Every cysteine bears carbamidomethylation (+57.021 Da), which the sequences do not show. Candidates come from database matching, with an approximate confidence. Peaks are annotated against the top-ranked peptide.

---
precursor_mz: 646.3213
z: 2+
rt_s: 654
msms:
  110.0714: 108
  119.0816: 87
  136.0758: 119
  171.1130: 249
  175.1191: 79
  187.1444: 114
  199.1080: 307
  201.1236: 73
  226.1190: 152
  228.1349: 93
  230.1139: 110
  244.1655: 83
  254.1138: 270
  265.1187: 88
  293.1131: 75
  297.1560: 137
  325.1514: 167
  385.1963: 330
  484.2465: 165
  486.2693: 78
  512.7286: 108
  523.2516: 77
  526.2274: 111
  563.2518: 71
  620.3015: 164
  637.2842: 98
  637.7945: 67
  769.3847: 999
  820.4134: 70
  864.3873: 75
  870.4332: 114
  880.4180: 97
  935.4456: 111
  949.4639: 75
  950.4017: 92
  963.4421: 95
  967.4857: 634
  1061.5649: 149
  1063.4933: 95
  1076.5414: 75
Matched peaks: y2 244.1655, y4 486.2693, y7 769.3847, y7++ 385.1963, y8 870.4332, y9 967.4857, y9++ 484.2465, b3 254.1138, b4 325.1514, b6 523.2516, b7 620.3015, a3 226.1190, a4 297.1560, internal-PT-CO 171.1130, internal-PT 199.1080, internal-PADNQ 526.2274
Candidates:
- (-17.03)-QAAAPTPADNQPK (strong, 90%)
Modifications: cyclisation to pyroglutamate on the N-terminus; Monoisotopic mass: 1290.6204 Da; Precursor error: +5.9 ppm; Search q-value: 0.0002; Precursor neutral mass: 1290.628 Da; Order not shown by the fragments: Q1-A3, A8-D9, N10-Q11, P12-K13

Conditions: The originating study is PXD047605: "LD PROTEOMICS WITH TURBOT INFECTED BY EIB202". The sample originates from Scophthalmus maximus. Conditions of this sample: material: liver lipid droplets; time: 48 hours post-injection; treatment: PBS injection (control). The digesting enzyme was trypsin. MS2 spectra: HCD, acquired on Q Exactive HF.